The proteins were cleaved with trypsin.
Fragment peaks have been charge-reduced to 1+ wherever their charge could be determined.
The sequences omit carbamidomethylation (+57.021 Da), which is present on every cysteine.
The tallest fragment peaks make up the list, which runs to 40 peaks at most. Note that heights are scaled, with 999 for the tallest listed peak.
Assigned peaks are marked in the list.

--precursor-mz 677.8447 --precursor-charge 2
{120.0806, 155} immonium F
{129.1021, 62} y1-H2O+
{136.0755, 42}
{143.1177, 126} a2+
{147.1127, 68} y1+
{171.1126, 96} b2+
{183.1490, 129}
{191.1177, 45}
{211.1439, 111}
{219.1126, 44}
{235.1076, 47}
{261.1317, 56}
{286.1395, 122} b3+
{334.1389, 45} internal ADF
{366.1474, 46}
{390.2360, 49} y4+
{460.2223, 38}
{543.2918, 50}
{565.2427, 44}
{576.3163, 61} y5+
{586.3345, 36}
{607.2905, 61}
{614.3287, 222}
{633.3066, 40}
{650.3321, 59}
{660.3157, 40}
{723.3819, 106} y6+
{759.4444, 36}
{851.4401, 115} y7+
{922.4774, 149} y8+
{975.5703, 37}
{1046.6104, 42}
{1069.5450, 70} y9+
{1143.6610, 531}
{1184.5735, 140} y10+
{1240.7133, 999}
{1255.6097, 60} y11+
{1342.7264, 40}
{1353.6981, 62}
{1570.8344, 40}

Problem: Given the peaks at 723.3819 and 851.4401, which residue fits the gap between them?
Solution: The step is 128.0582; glutamine (Q) has residue mass 128.0586 and matches it.

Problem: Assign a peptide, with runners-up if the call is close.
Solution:
  VADFAQFWATAK | 99%

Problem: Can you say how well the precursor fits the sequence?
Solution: The calculated m/z equals 677.8431; accordingly, the error equals +2.3 ppm.

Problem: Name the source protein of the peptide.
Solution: Uncharacterized protein LOC104236109 (LOC104236109, A0A1U7XF53, Nicotiana sylvestris), residues 544 to 555; number of other genes with the same peptide: 1.

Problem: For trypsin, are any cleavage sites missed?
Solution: Missed cleavages: none.